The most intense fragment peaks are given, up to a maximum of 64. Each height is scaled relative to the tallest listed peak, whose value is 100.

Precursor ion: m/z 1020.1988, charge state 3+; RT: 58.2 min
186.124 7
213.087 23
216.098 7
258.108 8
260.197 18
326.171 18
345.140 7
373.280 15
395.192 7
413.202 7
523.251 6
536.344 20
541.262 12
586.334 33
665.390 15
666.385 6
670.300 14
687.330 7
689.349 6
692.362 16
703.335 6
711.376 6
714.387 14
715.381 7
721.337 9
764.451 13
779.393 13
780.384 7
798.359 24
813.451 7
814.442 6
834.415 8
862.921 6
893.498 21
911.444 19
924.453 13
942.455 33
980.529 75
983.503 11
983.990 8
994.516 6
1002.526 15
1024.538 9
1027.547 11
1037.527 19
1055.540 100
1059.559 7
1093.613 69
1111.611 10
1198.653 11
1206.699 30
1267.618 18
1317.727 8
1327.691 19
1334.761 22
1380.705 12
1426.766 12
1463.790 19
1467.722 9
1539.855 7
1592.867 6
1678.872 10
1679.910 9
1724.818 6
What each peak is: 260.197 (y2) | 373.280 (y3) | 536.344 (y4) | 665.390 (y5) | 764.451 (y6) | 893.498 (y7) | 980.529 (y8) | 1093.613 (y9) | 1206.699 (y10) | 1334.761 (y11) | 1463.790 (y12) | 1678.872 (y14) | 1002.526 (y17++) | 186.124 (b1) | 692.362 (b5) | 779.393 (b6) | 942.455 (b7) | 1055.540 (b8) | 1267.618 (b10) | 1380.705 (b11) | 1467.722 (b12) | 862.921 (b14++) | 983.503 (b16++) | 1317.727 (y11-NH3) | 924.453 (b7-H2O) | 1037.527 (b8-H2O) | 1027.547 (a8) | 213.087 (int(PD)) | 216.098 (int(SQ)) | 258.108 (int(QE)) | 326.171 (int(LPD)) | 345.140 (int(SQE)) | 413.202 (int(PDLS)) | 541.262 (int(PDLSQ)) | 670.300 (int(PDLSQE))
Suggested sequence: [Carbamidomethyl]-KYETLSYLPDLSQEQLLSEVEYLLK [low]; else K[Carbamidomethyl]YETLSYLPDLSQEQLLSEVEYLLK [very low]
The site of the modification is ambiguous.
Neutral mass: 3057.575 Da

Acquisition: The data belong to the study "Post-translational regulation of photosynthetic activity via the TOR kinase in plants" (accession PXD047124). The sample originates from Nicotiana benthamiana. Experimental condition: material: leaf; treatment: vehicle (DMSO). Enzyme used for proteolysis: trypsin. Tandem mass spectra were obtained on Q Exactive by means of HCD fragmentation.